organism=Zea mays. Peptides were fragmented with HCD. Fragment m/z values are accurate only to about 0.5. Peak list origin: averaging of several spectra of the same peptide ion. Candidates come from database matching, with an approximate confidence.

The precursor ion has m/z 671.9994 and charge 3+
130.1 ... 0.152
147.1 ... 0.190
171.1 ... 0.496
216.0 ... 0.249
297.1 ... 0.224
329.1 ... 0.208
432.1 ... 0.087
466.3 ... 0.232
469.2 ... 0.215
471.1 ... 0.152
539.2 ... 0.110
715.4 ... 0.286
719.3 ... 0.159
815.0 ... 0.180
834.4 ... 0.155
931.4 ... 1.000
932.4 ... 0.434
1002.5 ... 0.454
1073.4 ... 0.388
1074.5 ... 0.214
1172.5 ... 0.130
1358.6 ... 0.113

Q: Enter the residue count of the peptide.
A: The peptide is 21 residues long.

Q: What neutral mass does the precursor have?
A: 2012.976 Da; that is (m/z − 1.00728) times 3.

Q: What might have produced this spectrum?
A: AVTNGAAAADVAAPDNKDNTK, probability 99%

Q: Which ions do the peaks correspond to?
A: 931.4 y8; 171.1 b2; 1002.5 y9; 932.4 y8+i; 1073.4 y10; 715.4 y14²⁺; 466.3 y8²⁺; 1074.5 y10+i; 147.1 y1; 815.0 y17²⁺; 719.3 y6; 834.4 y7; 471.1 b11²⁺; 130.1 y1-NH3; 1172.5 y11; 1358.6 y13

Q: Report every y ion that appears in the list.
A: y1, y6, y7, y8, y9, y10, y11, y13, y14 and y17.

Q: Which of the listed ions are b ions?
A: b2 and b11.